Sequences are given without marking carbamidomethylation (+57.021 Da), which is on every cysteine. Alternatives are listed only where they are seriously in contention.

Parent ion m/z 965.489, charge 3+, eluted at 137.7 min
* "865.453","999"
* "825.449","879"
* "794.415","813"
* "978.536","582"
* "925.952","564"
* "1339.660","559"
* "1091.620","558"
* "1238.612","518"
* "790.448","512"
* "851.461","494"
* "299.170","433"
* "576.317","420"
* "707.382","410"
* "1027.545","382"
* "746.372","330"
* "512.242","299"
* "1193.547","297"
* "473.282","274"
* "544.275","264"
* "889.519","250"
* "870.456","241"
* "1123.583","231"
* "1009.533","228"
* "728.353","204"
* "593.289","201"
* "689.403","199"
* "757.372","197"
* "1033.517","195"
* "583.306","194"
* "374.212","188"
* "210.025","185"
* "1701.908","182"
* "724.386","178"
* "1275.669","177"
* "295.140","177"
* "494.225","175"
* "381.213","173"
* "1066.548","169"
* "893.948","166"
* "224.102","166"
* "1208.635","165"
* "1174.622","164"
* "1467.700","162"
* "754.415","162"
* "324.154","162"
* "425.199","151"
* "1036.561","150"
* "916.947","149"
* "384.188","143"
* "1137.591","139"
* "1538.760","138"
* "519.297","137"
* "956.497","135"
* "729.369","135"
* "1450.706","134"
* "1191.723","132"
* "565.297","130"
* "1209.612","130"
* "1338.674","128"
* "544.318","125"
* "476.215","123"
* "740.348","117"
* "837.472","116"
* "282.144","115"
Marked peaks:
ion	m/z
b3-NH3+	282.144
b3+	299.170
internal PPE	324.154
y3+	374.212
y4+	473.282
y5+	544.318
y6+	707.382
b7-NH3+	740.348
y14++	754.415
b7+	757.372
y7+	794.415
y16++	851.461
y8+	865.453
b8+	870.456
y9+	978.536
b9+	1033.517
y10+	1091.620
b10+	1193.547
y16+	1701.908
Candidates, best first:
1. NAILTDEIYCPPETSVLLASYAVQAR (confident)
Mods: only the fixed ones
Elemental formula: C128H204N32O42S
Calculated monoisotopic mass: 2893.4532 Da
Backbone bonds with an ion: 14 of 25
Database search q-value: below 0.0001
Neutral mass: 2893.445 Da

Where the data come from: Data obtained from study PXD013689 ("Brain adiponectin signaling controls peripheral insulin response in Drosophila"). The sample was obtained from Drosophila melanogaster. The sample: material: whole larvae lysate; extract: anti-Myc immunoprecipitation. Peptides were generated by digestion with trypsin. Measurements were performed with Q Exactive as the instrument.